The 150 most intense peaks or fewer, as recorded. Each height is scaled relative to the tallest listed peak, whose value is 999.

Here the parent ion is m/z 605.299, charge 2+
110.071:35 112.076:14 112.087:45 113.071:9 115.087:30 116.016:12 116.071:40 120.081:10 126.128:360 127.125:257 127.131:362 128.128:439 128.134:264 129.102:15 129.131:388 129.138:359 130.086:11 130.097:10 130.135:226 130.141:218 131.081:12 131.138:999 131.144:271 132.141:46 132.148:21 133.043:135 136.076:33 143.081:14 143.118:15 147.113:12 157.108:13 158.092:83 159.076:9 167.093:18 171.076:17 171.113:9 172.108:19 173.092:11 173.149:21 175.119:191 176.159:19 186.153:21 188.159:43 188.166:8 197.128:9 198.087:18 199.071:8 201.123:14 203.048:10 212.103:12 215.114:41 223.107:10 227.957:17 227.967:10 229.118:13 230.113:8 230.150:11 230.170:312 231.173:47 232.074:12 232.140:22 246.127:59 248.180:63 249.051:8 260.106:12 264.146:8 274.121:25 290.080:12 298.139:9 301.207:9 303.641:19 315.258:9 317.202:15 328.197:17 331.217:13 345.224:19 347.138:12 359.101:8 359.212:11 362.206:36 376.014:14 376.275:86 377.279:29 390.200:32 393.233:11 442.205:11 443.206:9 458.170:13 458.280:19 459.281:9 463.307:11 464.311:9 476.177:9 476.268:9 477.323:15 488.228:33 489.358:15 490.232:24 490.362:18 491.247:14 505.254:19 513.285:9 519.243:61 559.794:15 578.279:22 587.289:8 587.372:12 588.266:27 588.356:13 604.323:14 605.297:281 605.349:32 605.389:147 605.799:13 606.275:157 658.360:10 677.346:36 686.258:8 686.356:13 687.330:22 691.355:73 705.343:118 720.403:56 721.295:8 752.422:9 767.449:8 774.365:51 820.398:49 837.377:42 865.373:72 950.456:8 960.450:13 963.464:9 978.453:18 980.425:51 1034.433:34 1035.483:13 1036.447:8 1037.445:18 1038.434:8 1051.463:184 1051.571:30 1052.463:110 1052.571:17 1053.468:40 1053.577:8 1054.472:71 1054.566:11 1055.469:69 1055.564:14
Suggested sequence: [+229.1629]-C[+57.0215]ESVC[+57.0215]LGR
Match confidence: confident
Elemental formula: C45[13C]4H85N14[15N]O16S2
Theoretical neutral mass: 1208.5845 Da
Intensity explained: 71%
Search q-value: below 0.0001
Protein match: Dumpy, isoform Q (dpy, M9PB30)
Organism: Drosophila melanogaster
Observed mass: 1208.583 Da
What each peak is:
mz,ion
112.087,immonium R-NH3
126.128,reporter ion
127.125,reporter ion
127.131,reporter ion
128.128,reporter ion
128.134,reporter ion
129.131,reporter ion
129.138,reporter ion
130.135,reporter ion
130.141,reporter ion
131.138,reporter ion
131.144,reporter ion
132.141,reporter ion iso1
132.148,reporter ion iso1
133.043,immonium C(cam)
157.108,y1-H2O
158.092,y1-NH3
175.119,y1
215.114,y2-NH3
230.170,tag ion
231.173,tag ion iso1
232.140,y2
328.197,y3-NH3
345.224,y3
347.138,internal SVC[+57.0215]
362.206,a1
390.200,b1
488.228,y4-NH3
491.247,a2
505.254,y4
519.243,b2
578.279,a3
588.266,b3-H2O
605.297,parent 2+
605.799,parent 2+ iso1
677.346,a4
687.330,b4-H2O
691.355,y6
705.343,b4
820.398,y7
837.377,a5
865.373,b5
960.450,b6-H2O
978.453,b6
1035.483,b7

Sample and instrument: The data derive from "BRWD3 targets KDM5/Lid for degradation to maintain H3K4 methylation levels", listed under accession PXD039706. The sample was taken from Drosophila melanogaster. Experimental condition: material: embryos; time: 18-24 h after egg laying; extract: anti-HA immunoprecipitation; mixed conditions: BRWD3-HA IP and Oregon-R control IP, 3 replicates each. Digest: trypsin. The spectra come from Orbitrap Fusion, and fragmentation was by HCD.